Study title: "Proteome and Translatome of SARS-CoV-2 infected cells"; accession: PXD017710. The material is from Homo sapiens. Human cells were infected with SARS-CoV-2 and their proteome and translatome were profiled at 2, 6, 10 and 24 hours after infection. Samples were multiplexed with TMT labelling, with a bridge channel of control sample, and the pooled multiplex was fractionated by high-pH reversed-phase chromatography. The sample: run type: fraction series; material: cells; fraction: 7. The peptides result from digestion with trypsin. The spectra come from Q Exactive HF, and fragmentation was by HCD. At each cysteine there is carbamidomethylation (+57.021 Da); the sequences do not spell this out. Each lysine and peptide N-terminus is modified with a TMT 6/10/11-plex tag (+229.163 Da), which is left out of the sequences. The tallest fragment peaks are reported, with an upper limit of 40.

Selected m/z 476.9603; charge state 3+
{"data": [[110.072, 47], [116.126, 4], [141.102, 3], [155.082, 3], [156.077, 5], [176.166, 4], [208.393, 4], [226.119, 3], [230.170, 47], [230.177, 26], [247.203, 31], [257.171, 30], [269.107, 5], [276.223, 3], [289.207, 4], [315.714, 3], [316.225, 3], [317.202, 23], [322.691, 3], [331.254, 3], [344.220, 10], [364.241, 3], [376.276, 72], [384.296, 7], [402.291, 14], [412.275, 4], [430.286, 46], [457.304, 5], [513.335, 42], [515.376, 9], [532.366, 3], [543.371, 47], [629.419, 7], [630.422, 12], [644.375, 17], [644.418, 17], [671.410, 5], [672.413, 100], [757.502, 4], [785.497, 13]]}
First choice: SILEIMHK
Estimated probability: 0.99
Precursor mass error: +1.0 ppm; Share of listed intensity explained: 79%; Bonds covered: 7 of 7; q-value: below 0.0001; Protein match: Insulin-like growth factor 2 mRNA-binding protein 3 (IGF2BP3, O00425); Residues: 259-266; Taxon: Homo sapiens; Observed mass: 1427.859 Da
Peak identities: b4 at 672.413, y1 at 376.276, b3 at 543.371, H immonium at 110.072, tag ion at 230.170, b2 at 430.286, y2 at 513.335, y2^2 at 257.171, b1 at 317.202, y3 at 644.375, a4 at 644.418, a2 at 402.291, b5 at 785.497, a3 at 515.376, MH internal at 269.107, b2-H2O at 412.275, a5 at 757.502, a1 at 289.207, y3^2 at 322.691